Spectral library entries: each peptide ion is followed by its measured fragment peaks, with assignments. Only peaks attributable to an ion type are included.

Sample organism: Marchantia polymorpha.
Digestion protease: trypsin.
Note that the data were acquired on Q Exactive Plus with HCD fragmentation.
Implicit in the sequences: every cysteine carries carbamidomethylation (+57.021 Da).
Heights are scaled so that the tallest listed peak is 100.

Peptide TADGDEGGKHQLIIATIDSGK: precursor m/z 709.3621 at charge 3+
```
101.071,13 (Q immonium)
110.072,12 (H immonium)
129.102,24 (y1-H2O)
130.086,8 (y1-NH3)
145.097,100 (a2)
147.113,11 (y1)
173.092,66 (b2)
288.118,16 (b3)
291.167,31 (y3)
406.189,9 (y4)
548.734,16 (b11++)
605.278,15 (b12++)
605.776,17 (b12++ isotope)
620.324,13 (y6)
652.821,7 (b13-H2O++)
661.818,14 (b13++)
691.355,25 (y7)
703.684,10 (precursor-NH3+++)
718.354,17 (b14++)
769.439,12 (y15++)
804.446,45 (y8)
824.958,10 (y16-H2O++)
833.951,17 (y16++)
917.517,22 (y9)
919.985,42 (y18++)
968.483,8 (y19-H2O++)
977.495,77 (y19++)
1030.604,11 (y10)
```
Estimated confidence: almost certain

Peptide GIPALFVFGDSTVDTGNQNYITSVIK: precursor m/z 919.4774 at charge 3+
```
120.081,21 (F immonium)
129.102,16 (y1-H2O)
130.086,24 (y1-NH3)
136.075,13 (Y immonium)
141.102,18 (internal PA-CO)
143.118,56 (a2)
147.113,61 (y1)
169.097,78 (internal PA)
171.112,15 (b2)
189.086,10 (internal ST)
219.148,11 (internal FV-CO)
243.108,13 (internal NQ)
247.144,13 (internal FV)
260.196,54 (y2)
268.165,17 (b3)
282.180,66 (internal IPA)
320.124,17 (internal FGD)
339.202,54 (b4)
359.264,16 (y3)
419.190,10 (internal VFGD)
424.290,25 (a5)
429.249,57 (internal PALF)
446.297,54 (y4)
452.286,41 (b5)
528.317,69 (internal PALFV)
547.344,100 (y5)
571.359,15 (a6)
599.355,36 (b6)
660.429,61 (y6)
669.357,12 (y12++)
670.428,16 (a7)
675.384,33 (internal PALFVF)
698.423,30 (b7)
823.491,51 (y7)
845.490,14 (b8)
937.533,78 (y8)
1048.561,11 (y9-NH3)
1065.592,34 (y9)
1179.634,33 (y10)
1236.660,61 (y11)
1337.700,33 (y12)
1434.724,12 (y13-H2O)
1435.710,26 (y13-NH3)
1452.729,73 (y13)
1551.797,12 (y14)
```
Estimated confidence: almost certain

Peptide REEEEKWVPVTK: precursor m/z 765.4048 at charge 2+
```
129.102,51 (y1-H2O)
130.086,7 (y1-NH3)
147.112,22 (y1)
169.133,5 (internal VP-CO)
197.129,5 (internal VP)
230.150,20 (y2-H2O)
248.160,40 (y2)
258.145,6 (internal EK)
298.177,9 (internal PVT)
444.281,100 (y4)
543.350,10 (y5)
543.763,7 (b8++)
641.824,20 (b10++)
678.347,8 (y11-H2O++)
692.350,11 (b11++)
756.396,24 (precursor-H2O++)
756.886,22 (precursor-NH3++)
801.371,9 (b6)
987.455,15 (b7)
1058.520,25 (a8)
1086.518,82 (b8)
1282.635,10 (b10)
```
Estimated confidence: almost certain

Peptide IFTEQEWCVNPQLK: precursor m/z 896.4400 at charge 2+
```
101.071,12 (Q immonium)
102.055,4 (E immonium)
120.081,30 (F immonium)
129.102,15 (y1-H2O)
130.086,9 (y1-NH3)
147.112,19 (y1)
159.091,9 (W immonium)
203.102,6 (internal TE-CO)
213.086,6 (internal TE-H2O)
226.118,18 (internal PQ)
231.094,16 (internal TE)
233.164,54 (a2)
240.097,6 (internal EQ-H2O)
249.122,8 (internal FT)
258.108,14 (internal EQ)
260.196,16 (y2)
261.159,52 (b2)
339.201,8 (internal PQL)
340.159,4 (internal NPQ)
341.143,4 (internal TEQ-H2O)
344.194,11 (b3-H2O)
359.154,11 (internal TEQ)
362.207,22 (b3)
371.230,4 (y3-NH3)
374.148,4 (internal CVN)
387.149,5 (internal EQE)
388.252,4 (y3)
473.237,9 (b4-H2O)
485.307,100 (y4)
488.197,11 (internal TEQE)
506.220,6 (internal FTEQ)
582.323,6 (y5-NH3)
599.349,41 (y5)
601.291,5 (b5-H2O)
619.302,4 (b5)
642.308,7 (y10-H2O++)
698.416,22 (y6)
730.331,5 (b6-H2O)
748.348,7 (b6)
858.447,51 (y7)
887.432,6 (precursor-H2O++)
887.929,7 (precursor-NH3++)
934.426,4 (b7)
1044.526,60 (y8)
1173.565,35 (y9)
1284.604,15 (y10-NH3)
1301.627,21 (y10)
1430.676,12 (y11)
```
Estimated confidence: almost certain

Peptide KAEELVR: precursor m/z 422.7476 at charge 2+
```
101.108,5 (a1)
112.087,3 (R-NH3 immonium)
158.092,3 (y1-NH3)
175.119,26 (y1)
182.129,2 (b2-H2O)
183.112,8 (b2-NH3)
200.140,4 (b2)
201.086,3 (internal AE)
257.161,3 (y2-NH3)
274.188,3 (y2)
311.170,2 (b3-H2O)
312.156,2 (b3-NH3)
330.129,4 (internal AEE)
370.245,1 (y3-NH3)
372.178,1 (internal EEL)
387.270,10 (y3)
413.742,3 (precursor-H2O++)
414.234,39 (precursor-NH3++)
441.196,1 (b4-NH3)
443.210,2 (internal AEEL)
499.287,1 (y4-NH3)
516.313,17 (y4)
571.308,1 (b5)
627.347,4 (y5-H2O)
645.356,47 (y5)
716.393,100 (y6)
```
Estimated confidence: almost certain

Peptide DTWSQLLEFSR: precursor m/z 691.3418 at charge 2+
```
101.071,4 (Q immonium)
120.081,5 (F immonium)
159.091,100 (W immonium)
175.119,11 (y1)
189.087,12 (a2)
199.070,4 (b2-H2O)
216.098,3 (internal SQ)
217.081,11 (b2)
243.133,2 (internal LE)
262.150,11 (y2)
274.118,5 (internal WS)
288.133,3 (internal TW)
329.182,3 (internal SQL)
384.166,3 (internal WSQ-H2O)
385.150,19 (b3-H2O)
402.177,3 (internal WSQ)
403.159,6 (b3)
409.218,22 (y3)
437.741,2 (y7-H2O++)
472.182,5 (b4-H2O)
490.190,4 (b4)
538.261,33 (y4)
574.790,3 (y9-NH3++)
600.239,2 (b5-H2O)
651.345,44 (y5)
713.325,3 (b6-H2O)
731.331,3 (b6)
764.427,41 (y6)
874.475,3 (y7-H2O)
875.466,6 (y7-NH3)
892.486,29 (y7)
962.497,6 (y8-NH3)
979.518,72 (y8)
1165.599,16 (y9)
```
Estimated confidence: almost certain